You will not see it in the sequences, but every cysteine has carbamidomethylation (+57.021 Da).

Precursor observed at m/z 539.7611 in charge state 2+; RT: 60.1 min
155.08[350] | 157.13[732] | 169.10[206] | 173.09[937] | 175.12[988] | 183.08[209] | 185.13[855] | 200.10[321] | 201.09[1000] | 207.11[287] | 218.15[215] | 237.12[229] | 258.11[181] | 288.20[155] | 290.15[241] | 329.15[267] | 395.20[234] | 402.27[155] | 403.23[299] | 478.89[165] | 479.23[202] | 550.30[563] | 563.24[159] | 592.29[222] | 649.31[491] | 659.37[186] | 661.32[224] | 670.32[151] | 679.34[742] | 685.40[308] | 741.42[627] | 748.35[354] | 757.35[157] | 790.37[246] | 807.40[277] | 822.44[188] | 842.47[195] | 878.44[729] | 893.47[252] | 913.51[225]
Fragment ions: {"y1 +R": 175.12, "y2 +D": 290.15, "y3 +I": 403.23, "y4 +F": 550.30, "y5 +E": 679.34, "y6 +Q": 807.40, "y7 +A": 878.44, "b2 +AE": 201.09, "y6-17": 790.37, "y6-18(2+)": 395.20, "b2-18": 183.08, "a2": 173.09, "int(AQ)": 200.10, "int(QE)": 258.11, "int(EAQ)": 329.15}
Likeliest peptide: AEAQEFIDR
Confidence in the match: 99%
Not ruled out: none
PTMs: none; Chemical formula: C46H71N13O17; Monoisotopic mass: 1077.5091 Da; Precursor mass error: -1.3 ppm; Intensity explained: 50%; Protein match: DNA polymerase I (polA, Q5LLS7); Taxon: Ruegeria pomeroyi; Measured neutral mass: 1077.508 Da; Residues the ladder does not order: A1-E2
Probably co-isolated: LAAYQEAIAK/2 at m/z 539.30, with b2 185.13, y2 218.15, y4 402.27, y6 659.37, y7 822.44, y8 893.47

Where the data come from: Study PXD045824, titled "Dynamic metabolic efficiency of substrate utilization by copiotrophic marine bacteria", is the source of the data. Organisms in this study: Alteromonas macleodii and Ruegeria pomeroyi DSS-3. Sample conditions: strain: DSS-3; material: cells; medium: acetate. Protease for the digest: trypsin. The spectra were recorded on Orbitrap Fusion.